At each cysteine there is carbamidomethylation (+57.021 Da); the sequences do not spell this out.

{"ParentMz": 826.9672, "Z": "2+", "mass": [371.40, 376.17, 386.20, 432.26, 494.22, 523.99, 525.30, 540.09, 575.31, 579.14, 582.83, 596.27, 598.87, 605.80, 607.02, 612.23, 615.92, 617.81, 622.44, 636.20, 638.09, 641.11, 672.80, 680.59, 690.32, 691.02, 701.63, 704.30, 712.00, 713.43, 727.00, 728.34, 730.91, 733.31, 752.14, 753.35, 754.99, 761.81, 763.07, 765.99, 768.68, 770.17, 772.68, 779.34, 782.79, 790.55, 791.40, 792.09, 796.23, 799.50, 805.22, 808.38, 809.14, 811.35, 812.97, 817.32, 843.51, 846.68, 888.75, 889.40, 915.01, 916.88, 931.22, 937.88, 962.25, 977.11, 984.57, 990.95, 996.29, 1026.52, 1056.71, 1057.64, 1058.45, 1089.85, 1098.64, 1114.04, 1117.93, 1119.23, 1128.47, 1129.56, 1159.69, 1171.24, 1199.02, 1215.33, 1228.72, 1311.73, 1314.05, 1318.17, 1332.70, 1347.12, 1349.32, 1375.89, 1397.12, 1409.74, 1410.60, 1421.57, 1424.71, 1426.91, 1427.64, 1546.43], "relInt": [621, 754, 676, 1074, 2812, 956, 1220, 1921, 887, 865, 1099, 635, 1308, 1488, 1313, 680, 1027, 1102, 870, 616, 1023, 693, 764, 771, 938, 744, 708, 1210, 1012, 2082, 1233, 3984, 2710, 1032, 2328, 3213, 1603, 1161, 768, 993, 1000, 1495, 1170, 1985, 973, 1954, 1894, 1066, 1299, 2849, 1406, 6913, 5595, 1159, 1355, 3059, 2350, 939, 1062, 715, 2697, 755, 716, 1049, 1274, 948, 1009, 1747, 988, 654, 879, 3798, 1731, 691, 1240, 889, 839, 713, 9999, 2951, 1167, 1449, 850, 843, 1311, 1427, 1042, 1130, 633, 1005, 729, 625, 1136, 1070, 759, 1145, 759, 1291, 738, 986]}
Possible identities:
* ILAQVATLDAYSFLK	99%
Modifications: none | Intensity explained: 22% | Bonds covered: 6 of 14 | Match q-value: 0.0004 | Precursor neutral mass: 1651.920 Da | Stretches of unproven order: A3-V5, T7-L8, A10-Y11, S12-K15
Fragment ions: 494.22 = y4, 525.30 = b5, 596.27 = b6, 728.34 = y6, 843.51 = y7, 1057.64 = y9, 1058.45 = y9 isotope, 1128.47 = y10, 1129.56 = y10 isotope, 1159.69 = b11, 1426.91 = y13

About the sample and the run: The sample was prepared from Ceratopteris richardii. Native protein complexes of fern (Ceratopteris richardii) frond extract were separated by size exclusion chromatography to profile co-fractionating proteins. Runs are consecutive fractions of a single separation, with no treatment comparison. Recorded for this sample: run type: fraction series; material: frond extract; extract: native extract, size exclusion chromatography. The sample was digested using trypsin. Recorded on Orbitrap Fusion. Expect fragment mass errors of up to 0.5 m/z.